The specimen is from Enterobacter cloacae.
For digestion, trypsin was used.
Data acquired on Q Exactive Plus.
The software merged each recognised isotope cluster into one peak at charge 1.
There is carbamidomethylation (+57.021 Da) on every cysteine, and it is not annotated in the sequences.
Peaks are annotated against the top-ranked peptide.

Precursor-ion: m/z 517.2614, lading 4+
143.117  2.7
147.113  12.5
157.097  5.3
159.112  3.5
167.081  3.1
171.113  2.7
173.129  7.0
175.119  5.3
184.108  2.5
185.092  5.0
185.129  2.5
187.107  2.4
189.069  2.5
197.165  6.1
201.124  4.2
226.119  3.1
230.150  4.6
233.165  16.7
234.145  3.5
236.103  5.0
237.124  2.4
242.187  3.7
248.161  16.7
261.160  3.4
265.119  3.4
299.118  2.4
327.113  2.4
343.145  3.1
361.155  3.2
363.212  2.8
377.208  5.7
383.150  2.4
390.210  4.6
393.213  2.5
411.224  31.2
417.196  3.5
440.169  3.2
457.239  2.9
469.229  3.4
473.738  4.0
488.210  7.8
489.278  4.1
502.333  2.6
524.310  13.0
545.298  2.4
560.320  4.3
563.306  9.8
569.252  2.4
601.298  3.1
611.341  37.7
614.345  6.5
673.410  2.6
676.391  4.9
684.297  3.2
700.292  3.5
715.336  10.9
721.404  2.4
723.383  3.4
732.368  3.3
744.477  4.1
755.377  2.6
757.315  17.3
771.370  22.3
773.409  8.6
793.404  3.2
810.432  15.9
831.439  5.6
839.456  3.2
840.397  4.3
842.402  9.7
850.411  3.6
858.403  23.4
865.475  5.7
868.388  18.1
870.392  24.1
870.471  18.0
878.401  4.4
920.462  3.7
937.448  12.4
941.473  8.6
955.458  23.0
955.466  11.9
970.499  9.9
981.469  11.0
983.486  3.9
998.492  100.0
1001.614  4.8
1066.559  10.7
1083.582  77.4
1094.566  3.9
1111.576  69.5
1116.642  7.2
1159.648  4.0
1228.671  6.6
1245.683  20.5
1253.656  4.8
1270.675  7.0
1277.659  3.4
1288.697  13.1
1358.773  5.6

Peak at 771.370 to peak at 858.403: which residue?
The observed gap, 87.033, agrees with the residue mass of serine (S), 87.032.

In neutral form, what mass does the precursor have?
That works out to 2065.016 Da: (m/z − 1.00728) × 4.

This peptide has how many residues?
19 residues in total.

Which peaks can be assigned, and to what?
b10+ at 998.492 | a11+ at 1083.582 | b11+ at 1111.576 | y5+ at 611.341 | y3+ at 411.224 | y7+ at 858.403 | y8+ at 955.458 | y6+ at 771.370 | y2+ at 248.161 | b8+ at 810.432 | y4+ at 524.310 | y1+ at 147.113 | y8-H2O+ at 937.448 | b10-NH3+ at 981.469 | a10+ at 970.499 | b9+ at 941.473 | IS-CO internal at 173.129 | b7++ at 377.208 | PS-CO internal at 157.097 | PS internal at 185.092 | y2-H2O+ at 230.150 | y7-H2O+ at 840.397 | IS internal at 201.124 | b2+ at 242.187 | SV-CO internal at 159.112 | b13-H2O+ at 1277.659 | YT internal at 265.119 | y8-H2O++ at 469.229 | b8-NH3+ at 793.404 | CSI internal at 361.155 | CSI-H2O internal at 343.145 | PS-H2O internal at 167.081 | GI-CO internal at 143.117 | GI internal at 171.113 | MG internal at 189.069 | y3-H2O+ at 393.213 | SV internal at 187.107 | YT-CO internal at 237.124 | MGHG internal at 383.150

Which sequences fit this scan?
  KISVMGHGMGIPSCSIYTK 0.99

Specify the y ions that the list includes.
y1, y2, y3, y4, y5, y6, y7 and y8.

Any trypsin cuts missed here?
Missed cleavages: 1; C-terminal to K1.